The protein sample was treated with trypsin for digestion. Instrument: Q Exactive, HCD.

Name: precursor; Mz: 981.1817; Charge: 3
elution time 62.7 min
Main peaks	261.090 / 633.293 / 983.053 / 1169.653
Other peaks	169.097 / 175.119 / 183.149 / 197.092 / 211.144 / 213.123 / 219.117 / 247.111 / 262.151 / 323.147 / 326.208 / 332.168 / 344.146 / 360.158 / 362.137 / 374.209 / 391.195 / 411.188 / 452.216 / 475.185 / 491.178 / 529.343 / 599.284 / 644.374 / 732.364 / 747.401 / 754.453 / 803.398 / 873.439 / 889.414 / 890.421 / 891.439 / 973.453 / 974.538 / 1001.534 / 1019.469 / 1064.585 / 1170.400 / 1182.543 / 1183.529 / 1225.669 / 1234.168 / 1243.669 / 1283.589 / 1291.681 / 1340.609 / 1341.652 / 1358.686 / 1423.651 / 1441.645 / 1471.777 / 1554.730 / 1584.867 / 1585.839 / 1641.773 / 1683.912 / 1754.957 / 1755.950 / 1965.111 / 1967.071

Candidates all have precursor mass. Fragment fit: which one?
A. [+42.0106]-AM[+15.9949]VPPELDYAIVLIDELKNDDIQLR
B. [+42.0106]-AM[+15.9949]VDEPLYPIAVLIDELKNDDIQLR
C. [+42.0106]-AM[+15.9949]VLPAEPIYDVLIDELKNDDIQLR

B, which is [+42.0106]-AM[+15.9949]VDEPLYPIAVLIDELKNDDIQLR. A count of matched b and y ions gives 13 for A, 20 for B and 13 for C.

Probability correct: 99%
Marked peaks:
- b2, 261.090
- y17 2+, 983.053
- y20 2+, 1169.653
- y17, 1965.111
- b4, 475.185
- y18 2+, 1064.585
- b3, 360.158
- y11-NH3, 1341.652
- y13, 1584.867
- int(M[+15.9949]VD), 362.137
- y11, 1358.686
- y10, 1243.669
- y12, 1471.777
- y1, 175.119
- y14, 1683.912
- y22 2+, 1291.681
- int(PL), 211.144
- int(PLY), 374.209
- int(PL-CO), 183.149
- y21 2+, 1234.168
- y4, 529.343
- y7, 873.439
- y15 M+1, 1755.950
- y8, 1001.534
- y5, 644.374
- int(M[+15.9949]V), 247.111
- a3, 332.168
- b2-CH4SO, 197.092
- y15, 1754.957
- y10-H2O, 1225.669
- y17-NH3 2+, 974.538
- int(VDE), 344.146
- int(M[+15.9949]V-CO), 219.117
- b4-CH4SO, 411.188
- int(M[+15.9949]VDE), 491.178